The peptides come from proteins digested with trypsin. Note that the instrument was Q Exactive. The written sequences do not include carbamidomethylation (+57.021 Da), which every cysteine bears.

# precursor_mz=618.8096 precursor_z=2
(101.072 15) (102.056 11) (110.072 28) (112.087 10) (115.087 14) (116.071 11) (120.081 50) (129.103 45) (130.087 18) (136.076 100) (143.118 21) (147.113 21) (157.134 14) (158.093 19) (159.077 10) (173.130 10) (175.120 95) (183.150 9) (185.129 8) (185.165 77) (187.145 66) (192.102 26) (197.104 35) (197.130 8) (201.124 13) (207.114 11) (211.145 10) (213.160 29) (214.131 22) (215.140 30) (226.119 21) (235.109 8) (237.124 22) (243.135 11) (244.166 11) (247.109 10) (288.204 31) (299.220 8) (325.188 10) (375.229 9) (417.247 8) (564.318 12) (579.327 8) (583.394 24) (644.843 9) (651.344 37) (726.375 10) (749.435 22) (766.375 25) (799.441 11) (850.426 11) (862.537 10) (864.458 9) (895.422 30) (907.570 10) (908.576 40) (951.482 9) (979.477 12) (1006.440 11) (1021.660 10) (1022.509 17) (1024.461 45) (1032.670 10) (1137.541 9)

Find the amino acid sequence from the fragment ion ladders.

The neutral mass of the precursor (m/z 618.8096, 2+) is 1235.605 Da.

y series, reading in from the C-terminus, initial value water plus a proton (19.018):
y1 175.120: +156.102 = R
y2 288.204: +113.084 = L/I
y3 417.247: +129.043 = E
y4 564.318: +147.071 = F
y5 651.344: +87.026 = S
y6 766.375: +115.031 = D
y7 895.422: +129.047 = E
y8 1024.461: +129.039 = E
y9 1137.541: +113.080 = L/I
The whole peptide (MH+) lies 99.07 above the last y ion, matching V

Result: VLEEDSFEIR, 1235.603 Da (calculated). The ladders do not distinguish L from I.

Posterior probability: 99%
Peak annotations:
  175.120 y(1)
  185.165 a(2)
  120.081 imm F
  1024.461 y(8)
  651.344 y(5)
  288.204 y(2)
  895.422 y(7)
  213.160 b(2)
  766.375 y(6)
  158.093 y(1)-NH3
  564.318 y(4)
  102.056 imm E
  1006.440 y(8)-H2O
  112.087 imm R-NH3
  1137.541 y(9)
  417.247 y(3)